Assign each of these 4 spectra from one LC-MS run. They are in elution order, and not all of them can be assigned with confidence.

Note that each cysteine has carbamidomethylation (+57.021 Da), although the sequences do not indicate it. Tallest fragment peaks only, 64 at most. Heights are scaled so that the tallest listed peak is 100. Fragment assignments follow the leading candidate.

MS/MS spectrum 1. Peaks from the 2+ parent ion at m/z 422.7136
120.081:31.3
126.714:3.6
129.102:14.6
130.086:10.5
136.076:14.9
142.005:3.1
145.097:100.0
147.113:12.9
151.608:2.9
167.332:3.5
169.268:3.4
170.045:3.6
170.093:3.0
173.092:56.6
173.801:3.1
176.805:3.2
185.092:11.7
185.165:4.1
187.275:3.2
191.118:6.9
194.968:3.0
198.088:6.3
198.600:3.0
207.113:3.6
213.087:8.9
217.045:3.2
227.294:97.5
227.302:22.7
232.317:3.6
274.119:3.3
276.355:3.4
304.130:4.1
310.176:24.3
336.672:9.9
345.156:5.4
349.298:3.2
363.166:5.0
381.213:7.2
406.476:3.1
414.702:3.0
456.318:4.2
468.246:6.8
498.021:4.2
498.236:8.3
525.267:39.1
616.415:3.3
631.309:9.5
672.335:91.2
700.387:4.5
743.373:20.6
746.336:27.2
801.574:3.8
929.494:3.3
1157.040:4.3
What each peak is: 120.081 Imm-F, 129.102 y1-H2O+, 130.086 y1-NH3+, 136.076 Imm-Y, 145.097 a2+, 147.113 y1+, 173.092 b2+, 310.176 y2+, 336.672 y6++, 363.166 int. AFGS, 381.213 y3+, 468.246 y4+, 525.267 y5+, 672.335 y6+, 743.373 y7+
What it could be:
1. TAFGSAYK (prob. 99%)

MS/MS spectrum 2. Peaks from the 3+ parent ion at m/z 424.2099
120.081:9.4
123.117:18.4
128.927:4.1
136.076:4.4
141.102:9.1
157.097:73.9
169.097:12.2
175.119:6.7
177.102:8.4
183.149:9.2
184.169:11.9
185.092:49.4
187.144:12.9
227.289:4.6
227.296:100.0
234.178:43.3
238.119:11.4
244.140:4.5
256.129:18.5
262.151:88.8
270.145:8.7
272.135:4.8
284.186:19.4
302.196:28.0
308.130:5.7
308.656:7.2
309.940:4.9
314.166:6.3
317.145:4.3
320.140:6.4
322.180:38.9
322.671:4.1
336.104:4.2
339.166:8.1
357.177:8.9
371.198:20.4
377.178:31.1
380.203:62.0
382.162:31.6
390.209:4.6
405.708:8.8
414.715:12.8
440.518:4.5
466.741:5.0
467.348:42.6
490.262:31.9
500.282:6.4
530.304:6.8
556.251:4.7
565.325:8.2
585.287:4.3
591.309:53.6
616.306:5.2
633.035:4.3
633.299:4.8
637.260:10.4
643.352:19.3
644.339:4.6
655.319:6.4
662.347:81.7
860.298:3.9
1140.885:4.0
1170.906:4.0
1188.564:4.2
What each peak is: 120.081 Imm-F, 136.076 Imm-Y, 175.119 y1+, 244.140 y2-H2O+, 262.151 y2+, 322.671 y6++, 377.178 y3+, 490.262 y4+, 644.339 y6+
What it could be:
1. YSLDFGPLDSR picked at isotope +1 (prob. 99%)

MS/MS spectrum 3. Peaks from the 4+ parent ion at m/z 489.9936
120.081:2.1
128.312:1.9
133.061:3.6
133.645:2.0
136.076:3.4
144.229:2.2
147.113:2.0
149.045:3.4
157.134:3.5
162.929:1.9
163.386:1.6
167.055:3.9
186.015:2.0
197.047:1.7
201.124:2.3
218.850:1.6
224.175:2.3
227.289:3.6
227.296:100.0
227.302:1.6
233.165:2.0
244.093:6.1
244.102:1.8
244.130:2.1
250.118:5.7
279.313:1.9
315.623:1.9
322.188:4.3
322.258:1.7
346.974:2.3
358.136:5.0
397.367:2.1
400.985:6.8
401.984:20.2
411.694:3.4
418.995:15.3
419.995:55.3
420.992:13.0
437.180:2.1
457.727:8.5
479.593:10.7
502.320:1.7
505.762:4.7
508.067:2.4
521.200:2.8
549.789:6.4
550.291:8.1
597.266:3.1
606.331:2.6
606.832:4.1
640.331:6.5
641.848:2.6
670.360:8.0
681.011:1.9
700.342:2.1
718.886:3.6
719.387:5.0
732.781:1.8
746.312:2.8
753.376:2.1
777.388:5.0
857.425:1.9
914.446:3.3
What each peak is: 136.076 Imm-Y, 147.113 y1+, 244.093 b2+, 322.188 int. AIH, 358.136 b3+, 457.727 y8++, 479.593 y14+++, 521.200 b4+, 549.789 y10++, 550.291 y10++ isotope, 606.331 y11++, 640.331 y6+, 641.848 y12++, 670.360 y13++, 718.886 y14++, 719.387 y14++ isotope, 746.312 b7+, 777.388 y7+, 914.446 y8+
What it could be:
1. DQNYPGAIAIHHPN[-17.0265]VAEK (prob. 70%)

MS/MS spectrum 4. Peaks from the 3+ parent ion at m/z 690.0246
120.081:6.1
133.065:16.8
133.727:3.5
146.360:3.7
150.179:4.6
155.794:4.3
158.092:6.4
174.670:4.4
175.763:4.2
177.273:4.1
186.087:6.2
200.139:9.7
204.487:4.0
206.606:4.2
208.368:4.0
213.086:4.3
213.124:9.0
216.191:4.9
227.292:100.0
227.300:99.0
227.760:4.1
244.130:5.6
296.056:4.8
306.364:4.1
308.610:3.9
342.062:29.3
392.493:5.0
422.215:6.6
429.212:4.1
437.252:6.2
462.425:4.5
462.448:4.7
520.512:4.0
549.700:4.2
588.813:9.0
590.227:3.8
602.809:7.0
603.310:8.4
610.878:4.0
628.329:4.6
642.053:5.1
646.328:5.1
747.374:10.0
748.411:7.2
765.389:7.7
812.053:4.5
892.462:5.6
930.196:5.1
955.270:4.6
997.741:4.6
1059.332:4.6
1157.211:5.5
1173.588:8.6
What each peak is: 120.081 Imm-F, 158.092 a2+, 186.087 b2+, 422.215 b4+, 437.252 y3+, 602.809 b11++, 603.310 b11++ isotope, 628.329 y16+++, 747.374 y6-H2O+, 748.411 b7+, 765.389 y6+, 892.462 y15++, 1173.588 y10+
What it could be:
1. NAVHVNLFET[-18.0106]PVEAQYVR (prob. 25%)
2. NAVHVNLFE[-18.0106]TPVEAQYVR (prob. 15%)
Same sequence; the site is what is uncertain.

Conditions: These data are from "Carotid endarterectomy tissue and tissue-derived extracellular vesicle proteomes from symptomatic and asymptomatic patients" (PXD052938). In terms of species, the sample is from Homo sapiens. The digesting enzyme was trypsin. Acquired on Orbitrap Exploris 480 with HCD.